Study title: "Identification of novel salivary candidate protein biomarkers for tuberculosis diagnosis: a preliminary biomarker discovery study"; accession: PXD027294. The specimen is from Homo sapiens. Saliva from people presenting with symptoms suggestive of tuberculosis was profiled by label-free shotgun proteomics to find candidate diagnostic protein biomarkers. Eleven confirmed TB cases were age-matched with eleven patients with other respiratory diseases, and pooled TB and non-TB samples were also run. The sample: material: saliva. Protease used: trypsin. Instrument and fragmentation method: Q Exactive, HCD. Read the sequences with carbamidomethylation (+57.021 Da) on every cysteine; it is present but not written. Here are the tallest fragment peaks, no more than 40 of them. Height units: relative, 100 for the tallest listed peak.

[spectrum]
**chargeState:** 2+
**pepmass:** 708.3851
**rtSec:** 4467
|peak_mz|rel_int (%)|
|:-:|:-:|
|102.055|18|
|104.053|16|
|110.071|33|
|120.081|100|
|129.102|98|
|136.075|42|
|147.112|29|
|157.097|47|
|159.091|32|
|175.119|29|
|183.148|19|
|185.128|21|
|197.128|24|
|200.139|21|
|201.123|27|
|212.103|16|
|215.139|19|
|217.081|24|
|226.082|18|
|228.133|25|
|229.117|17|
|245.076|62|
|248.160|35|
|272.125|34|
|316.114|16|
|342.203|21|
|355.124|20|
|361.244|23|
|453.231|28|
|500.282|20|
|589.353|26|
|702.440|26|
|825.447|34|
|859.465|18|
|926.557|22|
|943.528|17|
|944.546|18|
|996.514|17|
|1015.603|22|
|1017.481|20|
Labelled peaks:
| m/z | ion |
|---|---|
| 102.055 | immonium E |
| 129.102 | a2 |
| 147.112 | y1 |
| 157.097 | b2 |
| 248.160 | y2 |
| 272.125 | b3 |
| 316.114 | internal DEA |
| 342.203 | internal IID |
| 361.244 | y3 |
| 589.353 | y5 |
| 702.440 | y6 |
| 926.557 | y8-H2O |
| 1015.603 | y9 |
ID: GVDEAT(+27.99)IIDILTK
Certainty: strong
Chemical formula: C62H106N14O23 | Theoretical neutral mass: 1414.7555 Da | Mass error: +0.1 ppm